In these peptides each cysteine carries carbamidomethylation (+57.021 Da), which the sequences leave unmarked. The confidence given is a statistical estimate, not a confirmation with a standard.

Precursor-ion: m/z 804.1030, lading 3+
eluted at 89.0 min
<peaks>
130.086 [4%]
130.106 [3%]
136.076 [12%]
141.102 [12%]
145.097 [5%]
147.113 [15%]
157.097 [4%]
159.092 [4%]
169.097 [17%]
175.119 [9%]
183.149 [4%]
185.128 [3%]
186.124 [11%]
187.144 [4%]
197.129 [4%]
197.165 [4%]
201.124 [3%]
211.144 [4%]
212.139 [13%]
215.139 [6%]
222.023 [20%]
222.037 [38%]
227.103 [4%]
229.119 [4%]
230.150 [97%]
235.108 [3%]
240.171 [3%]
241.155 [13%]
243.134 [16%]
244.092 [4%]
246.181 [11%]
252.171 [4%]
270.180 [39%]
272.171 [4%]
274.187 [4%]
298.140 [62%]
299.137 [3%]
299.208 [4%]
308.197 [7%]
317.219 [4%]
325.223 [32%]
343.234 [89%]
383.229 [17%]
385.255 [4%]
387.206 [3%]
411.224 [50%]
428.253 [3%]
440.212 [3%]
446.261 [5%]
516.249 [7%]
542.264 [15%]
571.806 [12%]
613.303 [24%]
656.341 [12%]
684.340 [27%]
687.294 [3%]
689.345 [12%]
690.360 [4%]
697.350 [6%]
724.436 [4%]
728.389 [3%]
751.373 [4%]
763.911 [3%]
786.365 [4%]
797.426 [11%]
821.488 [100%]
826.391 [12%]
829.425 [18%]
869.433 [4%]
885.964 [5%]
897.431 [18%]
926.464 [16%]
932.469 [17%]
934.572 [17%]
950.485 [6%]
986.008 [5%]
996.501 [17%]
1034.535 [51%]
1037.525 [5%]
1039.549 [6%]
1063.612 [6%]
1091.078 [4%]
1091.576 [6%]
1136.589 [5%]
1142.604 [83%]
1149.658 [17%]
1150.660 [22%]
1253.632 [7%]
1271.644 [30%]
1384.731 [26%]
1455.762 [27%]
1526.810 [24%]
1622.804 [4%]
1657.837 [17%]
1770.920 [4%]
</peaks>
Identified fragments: 230.15 = b2, 343.23 = b3, 1142.60 = y10, 298.14 = int(PAE), 1034.54 = y19++, 411.22 = int(IPAE), 325.22 = b3-H2O, 1271.64 = y11, 1455.76 = y13, 1384.73 = y12, 613.30 = int(PAEIMA), 1526.81 = y14, 829.43 = y15++, 1657.84 = y15, 932.47 = y8, 169.10 = int(PA), 243.13 = int(EI), 147.11 = y1, 542.26 = int(PAEIM), 212.14 = b2-H2O, 689.35 = y6, 571.81 = y10++, 141.10 = int(PA-CO), 246.18 = y2, 1253.63 = y11-H2O, 215.14 = int(EI-CO), 1091.58 = y20++ iso1, 950.49 = y17++, 697.35 = int(PIKDNE), 986.01 = y18++, 885.96 = y16++, 446.26 = y4, 1770.92 = y16, 317.22 = y3, 786.37 = y7-H2O, 183.15 = int(IP-CO), 1091.08 = y20++, 244.09 = int(NE), 227.10 = int(EP), 211.14 = int(IP), 299.21 = y3-H2O, 130.09 = y1-NH3, 185.13 = int(AL), 728.39 = y13++, 428.25 = y4-H2O, 763.91 = y14++, 387.21 = int(IMAA)
Assignment: TKIPAEIMAALEPIKDNEEAVK (99%)
PTMs: none
Theoretical neutral mass: 2409.2825 Da
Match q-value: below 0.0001
Taxon: Cajanus cajan

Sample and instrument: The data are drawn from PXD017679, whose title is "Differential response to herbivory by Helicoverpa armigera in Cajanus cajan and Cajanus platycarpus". Sample: Cajanus cajan. Experimental condition: material: leaf. Digestion: trypsin. Instrument for these spectra: Q Exactive HF.